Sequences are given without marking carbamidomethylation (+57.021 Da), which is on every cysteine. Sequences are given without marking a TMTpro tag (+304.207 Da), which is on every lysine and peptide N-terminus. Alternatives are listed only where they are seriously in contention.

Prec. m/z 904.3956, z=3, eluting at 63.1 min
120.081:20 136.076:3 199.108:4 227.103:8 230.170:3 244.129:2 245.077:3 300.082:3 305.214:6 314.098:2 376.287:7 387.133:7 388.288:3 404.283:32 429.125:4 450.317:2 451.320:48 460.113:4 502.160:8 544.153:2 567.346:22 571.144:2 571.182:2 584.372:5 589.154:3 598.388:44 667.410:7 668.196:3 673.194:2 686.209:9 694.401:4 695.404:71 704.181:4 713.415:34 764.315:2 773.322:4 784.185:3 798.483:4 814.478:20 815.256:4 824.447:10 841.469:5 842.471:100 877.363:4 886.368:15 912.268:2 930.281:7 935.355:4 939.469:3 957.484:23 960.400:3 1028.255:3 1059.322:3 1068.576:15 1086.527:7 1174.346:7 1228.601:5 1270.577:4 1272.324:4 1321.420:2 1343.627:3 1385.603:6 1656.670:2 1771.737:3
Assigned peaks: 120.081 immonium F, 136.076 immonium Y, 199.108 internal PE-CO, 227.103 internal PE, 245.077 internal DE, 305.214 tag ion, 376.287 a1, 387.133 internal PEC, 404.283 b1, 451.320 y1, 502.160 internal PECD, 567.346 b2, 598.388 y2, 667.410 a3, 695.404 b3, 713.415 y3, 773.322 y10-H3PO4 2+, 784.185 internal PECDS(+79.97)D, 814.478 a4, 824.447 y4-H2O, 842.471 b4, 886.368 y12-H3PO4 2+, 935.355 y12 2+, 939.469 y5-H2O, 957.484 y5, 1068.576 b6, 1086.527 y6, 1228.601 b7, 1270.577 y8-H3PO4, 1343.627 b8, 1385.603 y9-H3PO4, 1771.737 b12-H3PO4
Putative IDs:
#1 VYQFPECDS(+79.97)DEDEDFK, probability 0.99
PTMs: phosphorylation on S9
Explained intensity: 83%
Bonds covered: 12 of 15
Peptide ends: one end was not made by the enzyme

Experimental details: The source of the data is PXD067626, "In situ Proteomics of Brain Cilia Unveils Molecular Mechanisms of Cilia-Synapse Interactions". Sample species: Mus musculus. Sample conditions: extract: streptavidin-enriched biotinylated proteins. Enzymatic digestion was performed using trypsin. Fragmented using HCD.